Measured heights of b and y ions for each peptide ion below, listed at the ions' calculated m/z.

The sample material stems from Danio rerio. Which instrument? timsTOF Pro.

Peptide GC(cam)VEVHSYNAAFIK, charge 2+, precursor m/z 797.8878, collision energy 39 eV
peak 218.059 667 b2;
peak 260.197 391 y2;
peak 317.128 632 b3;
peak 407.265 805 y3;
peak 446.170 379 b4;
peak 478.302 138 y4;
peak 545.239 1000 b5;
peak 549.340 161 y5;
peak 663.382 356 y6;
peak 682.298 816 b6;
peak 769.330 414 b7;
peak 826.446 575 y7;
peak 913.478 540 y8;
peak 932.393 103 b8;
peak 1046.436 356 b9;
peak 1050.537 103 y9;
peak 1117.473 782 b10;
peak 1149.605 299 y10;
peak 1188.510 230 b11;
peak 1278.648 437 y11;
peak 1335.579 103 b12;
peak 1377.716 138 y12;
peak 1448.663 103 b13

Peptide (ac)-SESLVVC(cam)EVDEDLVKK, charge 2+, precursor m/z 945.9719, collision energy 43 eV
peak 259.092 221 b2;
peak 275.208 496 y2;
peak 346.124 164 b3;
peak 374.276 274 y3;
peak 459.209 1000 b4;
peak 487.360 412 y4;
peak 558.277 509 b5;
peak 602.387 97 y5;
peak 657.345 748 b6;
peak 731.430 336 y6;
peak 817.376 239 b7;
peak 846.457 124 y7;
peak 945.525 319 y8;
peak 946.419 168 b8;
peak 1045.487 146 b9;
peak 1074.568 84 y9;
peak 1234.598 137 y10;
peak 1333.667 102 y11;
peak 1404.583 49 b12

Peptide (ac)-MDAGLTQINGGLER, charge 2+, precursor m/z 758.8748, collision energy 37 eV
peak 289.085 742 b2;
peak 304.162 278 y2;
peak 360.122 361 b3;
peak 417.144 1000 b4;
peak 417.246 327 y3;
peak 474.267 137 y4;
peak 530.228 322 b5;
peak 531.289 410 y5;
peak 631.276 166 b6;
peak 645.331 239 y6;
peak 758.416 234 y7;
peak 759.334 44 b7;
peak 872.418 49 b8;
peak 886.474 224 y8;
peak 986.461 219 b9;
peak 987.522 190 y9;
peak 1043.483 171 b10;
peak 1100.606 171 y10;
peak 1157.627 254 y11